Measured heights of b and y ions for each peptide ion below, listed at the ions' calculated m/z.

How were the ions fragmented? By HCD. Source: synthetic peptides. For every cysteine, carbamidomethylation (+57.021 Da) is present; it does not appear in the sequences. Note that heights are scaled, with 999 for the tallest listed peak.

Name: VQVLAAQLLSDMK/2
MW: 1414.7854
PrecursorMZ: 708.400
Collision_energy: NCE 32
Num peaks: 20
147.113 27 y1
228.134 999 b2
278.153 93 y2
327.203 370 b3
393.180 44 y3
440.287 36 b4
480.212 176 y4
511.324 22 b5
582.361 18 b6
593.296 144 y5
706.380 103 y6
710.420 12 b7
823.504 14 b8
834.439 86 y7
905.476 292 y8
936.588 5 b9
976.513 442 y9
1089.597 450 y10
1188.666 470 y11
1316.724 7 y12

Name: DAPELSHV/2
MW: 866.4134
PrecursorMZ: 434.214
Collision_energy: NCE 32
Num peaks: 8
118.086 87 y1
187.071 103 b2
255.145 309 y2
341.182 999 y6^2
342.177 240 y3
455.261 271 y4
584.304 375 y5
681.357 293 y6

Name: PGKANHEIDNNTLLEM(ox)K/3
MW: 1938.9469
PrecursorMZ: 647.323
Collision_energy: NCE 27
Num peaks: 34
147.113 233 y1
155.081 94 b2
283.176 99 b3
294.148 555 y2
303.161 167 b6^2
367.683 999 b7^2
423.191 275 y3
424.225 754 b8^2
468.257 60 b5
481.738 779 b9^2
536.275 643 y4
538.760 304 b10^2
595.781 678 b11^2
605.315 202 b6
646.305 783 b12^2
649.359 494 y5
702.847 520 b13^2
734.358 126 b7
736.856 90 y12^2
750.407 442 y6
759.389 265 b14^2
793.878 56 y13^2
823.910 404 b15^2
829.396 156 y14^2
847.442 122 b8
864.450 208 y7
893.444 100 y15^2
897.428 123 b16^2
921.954 299 y16^2
962.469 125 b9
978.492 260 y8
1076.512 98 b10
1093.519 370 y9
1206.604 209 y10

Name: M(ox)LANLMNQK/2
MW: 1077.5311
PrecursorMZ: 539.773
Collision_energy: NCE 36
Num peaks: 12
147.113 437 y1
261.127 999 b2
275.171 321 y2
332.164 527 b3
389.214 921 y3
446.207 137 b4
520.255 694 y4
559.291 112 b5
633.339 315 y5
747.382 616 y6
818.419 959 y7
931.503 150 y8

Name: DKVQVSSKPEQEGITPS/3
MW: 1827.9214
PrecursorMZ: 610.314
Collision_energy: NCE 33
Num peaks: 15
106.050 76 y1
203.103 999 y2
244.129 90 b2
304.150 95 y3
343.198 79 b3
471.256 43 b4
543.277 27 y10^2
570.325 76 b5
613.822 16 b11^2
657.357 31 b6
678.344 47 b12^2
706.854 64 b13^2
744.389 40 b7
763.396 54 b14^2
813.920 39 b15^2

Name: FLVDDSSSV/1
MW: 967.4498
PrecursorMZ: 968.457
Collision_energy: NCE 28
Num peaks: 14
205.118 69 y2
261.160 999 b2
292.150 76 y3
360.228 216 b3
379.182 44 y4
475.255 293 b4
494.209 56 y5
590.282 371 b5
609.236 138 y6
677.314 234 b6
708.305 168 y7
764.346 115 b7
821.389 27 y8
851.378 75 b8

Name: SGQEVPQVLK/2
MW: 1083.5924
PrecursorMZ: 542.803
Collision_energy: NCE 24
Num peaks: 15
145.061 100 b2
147.113 123 y1
260.197 88 y2
273.119 224 b3
292.692 33 y5^2
359.265 38 y3
402.162 256 b4
470.777 221 y8^2
499.287 71 y9^2
501.230 241 b5
584.377 999 y5
683.445 281 y6
812.488 386 y7
825.410 33 b8
938.494 43 b9